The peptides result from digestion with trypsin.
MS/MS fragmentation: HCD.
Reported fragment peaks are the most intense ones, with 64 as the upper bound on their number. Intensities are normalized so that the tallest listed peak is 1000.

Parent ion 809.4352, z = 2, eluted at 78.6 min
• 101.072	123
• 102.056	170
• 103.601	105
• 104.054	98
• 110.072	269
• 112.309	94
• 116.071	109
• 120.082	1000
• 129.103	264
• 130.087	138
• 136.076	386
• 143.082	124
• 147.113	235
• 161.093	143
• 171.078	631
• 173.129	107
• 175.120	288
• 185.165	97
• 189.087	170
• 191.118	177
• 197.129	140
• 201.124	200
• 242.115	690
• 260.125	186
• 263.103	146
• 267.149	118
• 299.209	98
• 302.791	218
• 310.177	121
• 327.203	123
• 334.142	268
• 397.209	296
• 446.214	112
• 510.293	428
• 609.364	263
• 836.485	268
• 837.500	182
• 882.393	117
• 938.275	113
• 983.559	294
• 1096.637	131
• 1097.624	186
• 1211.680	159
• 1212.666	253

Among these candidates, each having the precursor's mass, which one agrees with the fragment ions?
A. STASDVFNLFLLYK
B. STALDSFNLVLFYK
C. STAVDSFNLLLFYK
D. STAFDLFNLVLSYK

D, i.e. STAFDLFNLVLSYK.

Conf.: 0.99
Marked peaks: 120.082 -> F immonium | 129.103 -> y(1)-H2O | 130.087 -> y(1)-NH3 | 136.076 -> Y immonium | 147.113 -> y(1) | 161.093 -> a(2) | 171.078 -> b(2)-H2O | 173.129 -> int(LS-CO) | 189.087 -> b(2) | 201.124 -> int(LS) | 242.115 -> b(3)-H2O | 260.125 -> b(3) | 263.103 -> int(FD) | 310.177 -> y(2) | 327.203 -> int(NLV) | 334.142 -> int(AFD) | 397.209 -> y(3) | 510.293 -> y(4) | 609.364 -> y(5) | 836.485 -> y(7) | 983.559 -> y(8) | 1096.637 -> y(9) | 1211.680 -> y(10)